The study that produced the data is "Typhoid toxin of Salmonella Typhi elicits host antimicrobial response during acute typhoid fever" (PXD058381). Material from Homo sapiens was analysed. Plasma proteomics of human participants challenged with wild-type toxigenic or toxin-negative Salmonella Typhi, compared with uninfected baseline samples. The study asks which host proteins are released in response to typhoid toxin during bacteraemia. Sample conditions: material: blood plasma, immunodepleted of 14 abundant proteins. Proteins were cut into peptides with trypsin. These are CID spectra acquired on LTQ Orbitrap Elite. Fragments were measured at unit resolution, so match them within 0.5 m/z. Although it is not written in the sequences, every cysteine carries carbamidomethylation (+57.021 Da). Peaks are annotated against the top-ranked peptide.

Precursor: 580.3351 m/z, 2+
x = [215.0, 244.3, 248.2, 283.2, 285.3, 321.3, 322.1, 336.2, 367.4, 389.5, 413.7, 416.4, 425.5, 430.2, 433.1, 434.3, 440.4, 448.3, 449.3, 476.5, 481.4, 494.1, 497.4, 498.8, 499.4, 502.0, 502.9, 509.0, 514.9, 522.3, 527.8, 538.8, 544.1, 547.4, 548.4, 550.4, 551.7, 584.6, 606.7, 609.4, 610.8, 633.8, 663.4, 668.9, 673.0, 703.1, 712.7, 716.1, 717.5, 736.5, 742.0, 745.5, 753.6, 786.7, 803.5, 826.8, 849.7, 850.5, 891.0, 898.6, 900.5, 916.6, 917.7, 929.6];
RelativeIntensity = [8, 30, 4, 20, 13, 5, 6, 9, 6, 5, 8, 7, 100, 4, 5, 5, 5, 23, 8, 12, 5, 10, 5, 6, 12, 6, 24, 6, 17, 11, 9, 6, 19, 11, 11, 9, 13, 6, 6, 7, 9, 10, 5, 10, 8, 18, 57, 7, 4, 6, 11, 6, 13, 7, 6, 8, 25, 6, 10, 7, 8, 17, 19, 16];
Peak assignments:
244.3 y(2)
283.2 a(2)
425.5 y(7)++
448.3 b(3)
449.3 b(3) isotope
584.6 y(5)
712.7 y(6)
803.5 b(6)
849.7 y(7)
850.5 y(7) isotope
898.6 b(7)-H2O
916.6 b(7)
Assignment: YFHKLNIPK
Confidence: 98%
Chemical formula: C57H86N14O12 | Monoisotopic mass: 1158.6550 Da | Precursor error: +0.6 ppm | Bond coverage: 5 of 8 | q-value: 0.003 | From protein: Apolipoprotein B-100 (APOB, P04114) | Species: Homo sapiens